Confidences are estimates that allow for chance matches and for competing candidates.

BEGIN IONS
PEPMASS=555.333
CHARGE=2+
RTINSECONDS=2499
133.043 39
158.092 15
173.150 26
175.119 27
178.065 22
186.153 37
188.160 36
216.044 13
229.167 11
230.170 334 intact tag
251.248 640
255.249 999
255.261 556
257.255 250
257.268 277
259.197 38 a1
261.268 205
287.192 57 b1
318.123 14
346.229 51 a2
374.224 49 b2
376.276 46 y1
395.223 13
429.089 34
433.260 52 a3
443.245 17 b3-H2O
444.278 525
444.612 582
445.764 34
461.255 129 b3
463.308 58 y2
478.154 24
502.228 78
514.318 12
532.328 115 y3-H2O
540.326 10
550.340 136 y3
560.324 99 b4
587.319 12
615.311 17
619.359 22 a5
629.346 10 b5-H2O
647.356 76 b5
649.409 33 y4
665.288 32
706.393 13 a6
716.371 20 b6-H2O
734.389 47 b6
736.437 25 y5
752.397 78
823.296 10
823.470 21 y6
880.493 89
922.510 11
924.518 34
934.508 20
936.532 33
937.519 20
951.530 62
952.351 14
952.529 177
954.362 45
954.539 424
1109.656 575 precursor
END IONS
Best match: [TMT6plex]-GSSVSSK[TMT6plex] (prob. 90%)
PTMs: a TMT 6/10/11-plex tag on the N-terminus and a TMT 6/10/11-plex tag on K7; Theoretical neutral mass: 1108.6494 Da; Explained intensity: 27%; Bonds covered: 6 of 6; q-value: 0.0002; From protein: Ubiquinol-cytochrome c reductase core protein 2b (A0A3Q2DA38); Protein positions: 297-303; Taxon: Cyprinodon variegatus

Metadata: Source organism: Cyprinodon variegatus. Sample details: run type: fraction series; material: liver; sex: male; TMT mix: 5 ethinyl estradiol 100 ng/L pools and 5 solvent control (DMSO) pools; time: 7 days exposure. The proteins were cleaved with trypsin. Acquisition was done on LTQ Orbitrap Elite.